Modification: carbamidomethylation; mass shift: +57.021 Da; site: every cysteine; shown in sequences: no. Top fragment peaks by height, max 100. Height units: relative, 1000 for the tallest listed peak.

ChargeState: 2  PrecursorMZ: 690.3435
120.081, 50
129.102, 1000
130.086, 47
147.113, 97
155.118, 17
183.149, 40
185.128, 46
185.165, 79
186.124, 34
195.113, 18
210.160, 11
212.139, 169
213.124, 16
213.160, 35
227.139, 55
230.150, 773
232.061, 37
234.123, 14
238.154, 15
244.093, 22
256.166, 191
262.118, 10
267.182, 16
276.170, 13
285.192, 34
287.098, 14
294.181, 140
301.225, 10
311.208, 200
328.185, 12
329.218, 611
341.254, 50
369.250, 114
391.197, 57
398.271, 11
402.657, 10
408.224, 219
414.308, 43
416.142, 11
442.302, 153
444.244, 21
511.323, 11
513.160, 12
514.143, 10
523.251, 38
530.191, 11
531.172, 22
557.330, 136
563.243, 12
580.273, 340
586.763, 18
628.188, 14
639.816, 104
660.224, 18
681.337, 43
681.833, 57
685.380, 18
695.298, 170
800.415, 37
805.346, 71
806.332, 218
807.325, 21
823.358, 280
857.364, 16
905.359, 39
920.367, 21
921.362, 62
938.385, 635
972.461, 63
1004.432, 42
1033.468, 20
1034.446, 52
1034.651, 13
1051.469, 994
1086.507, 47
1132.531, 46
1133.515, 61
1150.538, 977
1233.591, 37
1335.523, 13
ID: TKVIDQDGDNFK, 0.99
PTMs: none | Precursor mass error: -0.3 ppm | Bonds covered: 11 of 11 | Protein: Retinol-binding protein 2 (RBP2, P50120) | Position in protein: 40-51 | Taxon: Homo sapiens | Neutral mass: 1378.672 Da | Order not shown by the fragments: none
Matched peaks:
m/z 120.081: F immonium
m/z 129.102: y1-H2O
m/z 130.086: y1-NH3
m/z 147.113: y1
m/z 185.165: VI-CO internal
m/z 212.139: b2-H2O
m/z 213.124: b2-NH3
m/z 213.160: VI internal
m/z 230.150: b2
m/z 234.123: NF-CO internal
m/z 244.093: DQ internal
m/z 262.118: NF internal
m/z 276.170: y2-H2O
m/z 287.098: GDN internal
m/z 294.181: y2
m/z 301.225: a3
m/z 311.208: b3-H2O
m/z 328.185: VID internal
m/z 329.218: b3
m/z 341.254: KVI internal
m/z 391.197: y3-NH3
m/z 408.224: y3
m/z 414.308: a4
m/z 416.142: DQDG internal
m/z 442.302: b4
m/z 523.251: y4
m/z 557.330: b5
m/z 563.243: y5-NH3
m/z 580.273: y5
m/z 639.816: y11 2+
m/z 681.337: p-H2O 2+
m/z 681.833: p-NH3 2+
m/z 695.298: y6
m/z 800.415: b7
m/z 805.346: y7-H2O
m/z 806.332: y7-NH3
m/z 823.358: y7
m/z 920.367: y8-H2O
m/z 921.362: y8-NH3
m/z 938.385: y8
m/z 972.461: b9
m/z 1033.468: y9-H2O
m/z 1034.446: y9-NH3
m/z 1051.469: y9
m/z 1086.507: b10
m/z 1132.531: y10-H2O
m/z 1133.515: y10-NH3
m/z 1150.538: y10

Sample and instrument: Sample: Homo sapiens. Dissociation method: HCD.